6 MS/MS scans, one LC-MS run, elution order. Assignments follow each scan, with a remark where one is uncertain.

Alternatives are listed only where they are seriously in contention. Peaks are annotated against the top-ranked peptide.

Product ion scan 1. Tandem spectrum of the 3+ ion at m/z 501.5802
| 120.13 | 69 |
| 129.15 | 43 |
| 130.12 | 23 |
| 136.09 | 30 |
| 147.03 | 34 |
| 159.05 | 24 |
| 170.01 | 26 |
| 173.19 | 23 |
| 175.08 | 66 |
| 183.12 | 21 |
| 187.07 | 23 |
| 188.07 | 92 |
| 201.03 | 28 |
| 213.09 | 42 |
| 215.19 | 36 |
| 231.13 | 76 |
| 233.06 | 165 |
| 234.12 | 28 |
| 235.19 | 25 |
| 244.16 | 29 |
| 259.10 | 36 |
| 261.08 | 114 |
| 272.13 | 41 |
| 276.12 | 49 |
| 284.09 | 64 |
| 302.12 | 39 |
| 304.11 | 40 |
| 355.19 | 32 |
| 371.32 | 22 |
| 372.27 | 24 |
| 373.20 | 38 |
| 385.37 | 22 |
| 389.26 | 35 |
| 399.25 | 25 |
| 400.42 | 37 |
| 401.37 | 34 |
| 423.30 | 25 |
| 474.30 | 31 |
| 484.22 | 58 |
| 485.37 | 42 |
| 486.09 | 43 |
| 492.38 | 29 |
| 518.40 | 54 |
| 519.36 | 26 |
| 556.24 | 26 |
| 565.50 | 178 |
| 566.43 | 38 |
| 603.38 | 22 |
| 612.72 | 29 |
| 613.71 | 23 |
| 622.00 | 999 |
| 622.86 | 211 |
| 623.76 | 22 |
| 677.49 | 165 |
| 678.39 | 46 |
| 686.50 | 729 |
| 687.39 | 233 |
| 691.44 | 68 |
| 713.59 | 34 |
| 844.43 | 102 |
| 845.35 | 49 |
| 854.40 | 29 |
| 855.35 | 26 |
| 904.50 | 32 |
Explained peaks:
175.08: y1
276.12: y2
389.26: y3
844.43: y8
565.50: y10^2
622.00: y11^2
686.50: y12^2
261.08: b2
188.07: b3^2
677.49: y12-18^2
233.06: a2
845.35: y8 M+1
Peptide call: MELERPGGN[Deamidated]EITR (fairly confident, 90%)

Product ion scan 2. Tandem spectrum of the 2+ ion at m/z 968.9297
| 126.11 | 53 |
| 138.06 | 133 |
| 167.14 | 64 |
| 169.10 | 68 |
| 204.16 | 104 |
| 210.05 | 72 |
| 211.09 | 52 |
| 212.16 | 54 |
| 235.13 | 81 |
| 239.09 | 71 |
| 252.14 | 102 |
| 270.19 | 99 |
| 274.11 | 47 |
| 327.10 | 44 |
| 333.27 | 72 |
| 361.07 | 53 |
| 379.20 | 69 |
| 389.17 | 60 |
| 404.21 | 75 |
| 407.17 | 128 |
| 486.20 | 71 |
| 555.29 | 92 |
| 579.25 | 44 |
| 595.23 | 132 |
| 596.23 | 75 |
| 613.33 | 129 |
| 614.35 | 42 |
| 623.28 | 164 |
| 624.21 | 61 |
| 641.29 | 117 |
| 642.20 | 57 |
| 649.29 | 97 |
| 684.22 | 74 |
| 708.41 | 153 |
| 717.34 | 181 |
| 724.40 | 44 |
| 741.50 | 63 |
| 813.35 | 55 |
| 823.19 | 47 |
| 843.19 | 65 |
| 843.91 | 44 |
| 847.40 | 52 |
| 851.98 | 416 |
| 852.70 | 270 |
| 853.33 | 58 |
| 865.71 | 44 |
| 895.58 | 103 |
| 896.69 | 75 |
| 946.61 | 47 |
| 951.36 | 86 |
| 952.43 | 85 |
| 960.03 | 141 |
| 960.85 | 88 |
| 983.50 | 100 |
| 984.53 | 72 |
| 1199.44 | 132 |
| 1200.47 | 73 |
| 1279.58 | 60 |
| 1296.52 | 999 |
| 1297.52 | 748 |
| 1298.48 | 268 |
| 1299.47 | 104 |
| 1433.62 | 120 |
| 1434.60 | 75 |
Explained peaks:
555.29: y4
684.22: y5
813.35: y6
983.50: y8
1199.44: y10
1296.52: y11
1433.62: y12
717.34: y12^2
851.98: y15^2
895.58: y16^2
235.13: b2
641.29: b6
1279.58: y11-17
708.41: y12-18^2
486.20: b5-18
623.28: b6-18
613.33: a6
960.03: precursor-18^2
624.21: b6-18 M+1
642.20: b6 M+1
984.53: y8 M+1
1200.47: y10 M+1
1297.52: y11 M+1
1434.60: y12 M+1
Peptide call: FSPATHPSEGLEENYCR (confident, 99%)

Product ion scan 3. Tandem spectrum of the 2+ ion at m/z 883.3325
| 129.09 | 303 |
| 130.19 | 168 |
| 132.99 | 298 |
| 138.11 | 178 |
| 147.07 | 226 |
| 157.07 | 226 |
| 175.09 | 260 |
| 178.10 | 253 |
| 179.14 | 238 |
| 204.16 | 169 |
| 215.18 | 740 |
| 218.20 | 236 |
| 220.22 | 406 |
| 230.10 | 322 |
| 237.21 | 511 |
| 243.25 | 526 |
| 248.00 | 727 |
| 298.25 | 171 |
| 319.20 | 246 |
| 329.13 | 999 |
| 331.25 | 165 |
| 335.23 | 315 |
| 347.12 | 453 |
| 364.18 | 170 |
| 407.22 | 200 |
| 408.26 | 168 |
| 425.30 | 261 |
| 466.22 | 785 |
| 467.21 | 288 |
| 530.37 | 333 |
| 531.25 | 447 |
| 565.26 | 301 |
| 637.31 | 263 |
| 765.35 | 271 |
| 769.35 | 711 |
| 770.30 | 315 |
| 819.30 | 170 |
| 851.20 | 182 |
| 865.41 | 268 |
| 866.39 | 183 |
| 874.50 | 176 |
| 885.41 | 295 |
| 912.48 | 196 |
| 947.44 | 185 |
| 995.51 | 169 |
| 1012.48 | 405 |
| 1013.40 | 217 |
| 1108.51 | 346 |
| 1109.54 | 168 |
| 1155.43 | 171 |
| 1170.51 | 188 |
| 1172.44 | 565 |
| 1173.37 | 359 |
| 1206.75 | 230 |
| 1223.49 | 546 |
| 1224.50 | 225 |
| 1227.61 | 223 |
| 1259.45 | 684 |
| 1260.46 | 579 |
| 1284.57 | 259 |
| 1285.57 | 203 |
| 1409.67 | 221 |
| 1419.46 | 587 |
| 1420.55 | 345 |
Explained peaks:
175.09: y1
335.23: y2
466.22: y3
565.26: y4
769.35: y6
1012.48: y8
1172.44: y9
1259.45: y10
1419.46: y11
248.00: b2
347.12: b3
157.07: y1-18
1155.43: y9-17
230.10: b2-18
329.13: b3-18
132.99: a1
319.20: a3
874.50: precursor-18^2
467.21: y3 M+1
770.30: y6 M+1
1013.40: y8 M+1
1173.37: y9 M+1
1260.46: y10 M+1
1420.55: y11 M+1
Peptide call: C[Carbamidomethyl]SVC[Carbamidomethyl]SC[Carbamidomethyl]QN[Deamidated]GFVMC[Carbamidomethyl]R (leaning, 70%); C[Carbamidomethyl]SVC[Carbamidomethyl]SC[Carbamidomethyl]Q[Deamidated]NGFVMC[Carbamidomethyl]R (doubtful, 20%)
Too few site-determining ions to place the modification firmly.

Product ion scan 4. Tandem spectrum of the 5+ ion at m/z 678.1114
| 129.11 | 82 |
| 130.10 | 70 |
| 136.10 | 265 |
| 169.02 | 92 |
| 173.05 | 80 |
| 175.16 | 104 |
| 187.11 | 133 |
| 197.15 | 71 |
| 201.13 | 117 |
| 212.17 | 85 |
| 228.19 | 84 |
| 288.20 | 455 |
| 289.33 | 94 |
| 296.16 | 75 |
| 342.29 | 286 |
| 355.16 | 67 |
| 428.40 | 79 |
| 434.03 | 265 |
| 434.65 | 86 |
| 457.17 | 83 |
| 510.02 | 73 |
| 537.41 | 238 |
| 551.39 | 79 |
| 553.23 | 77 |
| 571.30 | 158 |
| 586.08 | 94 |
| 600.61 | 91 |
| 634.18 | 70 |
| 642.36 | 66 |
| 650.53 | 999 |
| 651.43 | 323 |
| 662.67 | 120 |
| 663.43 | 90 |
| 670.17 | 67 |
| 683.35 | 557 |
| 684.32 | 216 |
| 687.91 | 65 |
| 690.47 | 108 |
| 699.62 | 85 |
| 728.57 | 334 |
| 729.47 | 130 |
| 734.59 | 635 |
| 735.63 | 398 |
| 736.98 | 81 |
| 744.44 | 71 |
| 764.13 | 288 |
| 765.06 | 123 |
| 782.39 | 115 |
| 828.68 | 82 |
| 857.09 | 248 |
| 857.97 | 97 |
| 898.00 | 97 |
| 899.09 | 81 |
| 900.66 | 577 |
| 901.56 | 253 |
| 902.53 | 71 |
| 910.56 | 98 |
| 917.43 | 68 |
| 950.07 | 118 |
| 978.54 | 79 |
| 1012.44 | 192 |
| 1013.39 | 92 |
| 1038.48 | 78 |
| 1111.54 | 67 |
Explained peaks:
175.16: y1
288.20: y2
537.41: y8^2
650.53: y10^2
728.57: y12^2
764.13: y13^2
900.66: y16^2
950.07: y17^2
1111.54: y19^2
212.17: b2
571.30: b5
978.54: b9
744.44: b12^2
553.23: b5-18
828.68: y14^2 or b14-18^2
857.09: y15^2 or b15-18^2
136.10: immonium Y
Peptide call: NPDEDPRGPWC[Carbamidomethyl]YVSGEAGVPEKRPC[Carbamidomethyl]EDLR as its M+1 isotope (fairly confident, 85%)

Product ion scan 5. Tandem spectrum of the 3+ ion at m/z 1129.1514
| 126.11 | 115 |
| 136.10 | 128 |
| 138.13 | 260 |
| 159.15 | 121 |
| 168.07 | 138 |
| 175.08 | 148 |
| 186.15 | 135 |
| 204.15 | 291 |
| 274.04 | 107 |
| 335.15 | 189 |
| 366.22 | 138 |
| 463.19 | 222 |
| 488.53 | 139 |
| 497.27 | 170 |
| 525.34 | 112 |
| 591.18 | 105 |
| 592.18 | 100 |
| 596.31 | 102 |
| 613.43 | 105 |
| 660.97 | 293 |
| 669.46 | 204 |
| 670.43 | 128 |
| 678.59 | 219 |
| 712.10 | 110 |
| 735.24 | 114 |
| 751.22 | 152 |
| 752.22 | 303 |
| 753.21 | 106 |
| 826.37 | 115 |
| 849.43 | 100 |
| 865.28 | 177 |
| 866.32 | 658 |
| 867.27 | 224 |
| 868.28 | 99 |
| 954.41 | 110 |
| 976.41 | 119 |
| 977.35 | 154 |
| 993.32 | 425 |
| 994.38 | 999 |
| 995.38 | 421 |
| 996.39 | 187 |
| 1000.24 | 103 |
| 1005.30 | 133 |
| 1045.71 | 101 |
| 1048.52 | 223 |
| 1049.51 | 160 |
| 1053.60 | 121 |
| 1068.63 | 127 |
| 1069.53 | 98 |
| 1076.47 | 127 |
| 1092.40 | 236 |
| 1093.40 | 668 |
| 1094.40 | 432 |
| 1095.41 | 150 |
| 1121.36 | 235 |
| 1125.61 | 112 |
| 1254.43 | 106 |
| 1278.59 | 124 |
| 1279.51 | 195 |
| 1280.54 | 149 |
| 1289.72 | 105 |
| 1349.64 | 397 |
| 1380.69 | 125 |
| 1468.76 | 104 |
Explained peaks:
175.08: y1
335.15: y2
168.07: y2^2
463.19: y3
592.18: y4
752.22: y5
866.32: y6
994.38: y7
1093.40: y8
1279.51: y9
1380.69: y10
826.37: b7
954.41: b8
1125.61: b10
1254.43: b11
1468.76: b13
1053.60: b19^2
735.24: y5-17
976.41: y7-18
977.35: y7-17
136.10: immonium Y
159.15: immonium W
753.21: y5 M+1
867.27: y6 M+1
995.38: y7 M+1
1094.40: y8 M+1
1280.54: y9 M+1
Peptide call: LSSQC[Carbamidomethyl]LHQNGETLYNSGDTWVQNC[Carbamidomethyl]Q[Deamidated]QC[Carbamidomethyl]R as its M+1 isotope (tentative, 50%); LSSQC[Carbamidomethyl]LHQNGETLYN[Deamidated]SGDTWVQNC[Carbamidomethyl]Q[Deamidated]QC[Carbamidomethyl]R (doubtful, 15%); LSSQC[Carbamidomethyl]LHQNGETLYN[Deamidated]SGDTWVQN[Deamidated]C[Carbamidomethyl]QQC[Carbamidomethyl]R (doubtful, 5%); LSSQC[Carbamidomethyl]LHQN[Deamidated]GETLYNSGDTWVQNC[Carbamidomethyl]Q[Deamidated]QC[Carbamidomethyl]R (doubtful, 5%)

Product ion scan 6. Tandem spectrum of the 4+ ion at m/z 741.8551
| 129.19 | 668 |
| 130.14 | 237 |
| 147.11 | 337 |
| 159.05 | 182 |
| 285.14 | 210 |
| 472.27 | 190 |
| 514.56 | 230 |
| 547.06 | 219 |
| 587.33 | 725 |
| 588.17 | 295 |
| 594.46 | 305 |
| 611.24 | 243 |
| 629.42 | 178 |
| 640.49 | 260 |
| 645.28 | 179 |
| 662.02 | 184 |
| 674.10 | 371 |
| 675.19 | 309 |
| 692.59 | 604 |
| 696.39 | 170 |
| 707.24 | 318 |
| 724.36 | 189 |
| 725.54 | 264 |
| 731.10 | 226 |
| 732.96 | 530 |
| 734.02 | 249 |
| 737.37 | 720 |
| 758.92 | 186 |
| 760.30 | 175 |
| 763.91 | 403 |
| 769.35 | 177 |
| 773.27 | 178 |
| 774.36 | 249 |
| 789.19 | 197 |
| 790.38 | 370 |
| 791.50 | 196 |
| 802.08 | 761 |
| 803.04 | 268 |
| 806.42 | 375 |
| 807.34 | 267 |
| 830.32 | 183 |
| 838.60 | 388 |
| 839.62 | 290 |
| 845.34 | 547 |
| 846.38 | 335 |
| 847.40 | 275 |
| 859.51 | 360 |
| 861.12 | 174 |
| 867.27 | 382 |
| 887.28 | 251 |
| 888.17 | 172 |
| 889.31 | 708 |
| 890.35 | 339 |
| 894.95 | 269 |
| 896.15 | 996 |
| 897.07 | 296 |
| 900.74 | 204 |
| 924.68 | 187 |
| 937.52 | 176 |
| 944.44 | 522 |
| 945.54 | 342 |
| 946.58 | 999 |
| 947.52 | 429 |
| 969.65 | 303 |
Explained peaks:
147.11: y1
547.06: y5
889.31: y15^2
472.27: b3
285.14: b4^2
845.34: b6
944.44: b7
594.46: b9^2
838.60: b13^2
896.15: b14^2
969.65: b15^2
692.59: b16^3
725.54: b17^3
763.91: b18^3
645.28: y11^2 or b10^2
737.37: precursor-18^4
159.05: immonium W
846.38: b6 M+1
945.54: b7 M+1
Peptide call: WERPFEVKDTEEEDFHVDQ[Deamidated]VTTVK (tentative, 60%); WERPFEVKDTEEEDFHVDQVTTVK as its M+1 isotope (doubtful, 25%)

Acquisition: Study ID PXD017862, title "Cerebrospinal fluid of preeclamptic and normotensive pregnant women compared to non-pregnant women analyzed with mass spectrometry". The sample was prepared from Homo sapiens. The study asks whether pregnancy-related proteins in cerebrospinal fluid are associated with preeclampsia. CSF collected at spinal anesthesia from preeclamptic women, normotensive pregnant women and non-pregnant women was compared by label-free proteomics. Sample conditions: material: cerebrospinal fluid; clinical group: non-pregnant. Proteins were subjected to digestion with trypsin. Mass spectrometer Orbitrap Fusion Lumos, fragmentation HCD. Fragment m/z values are accurate only to about 0.5.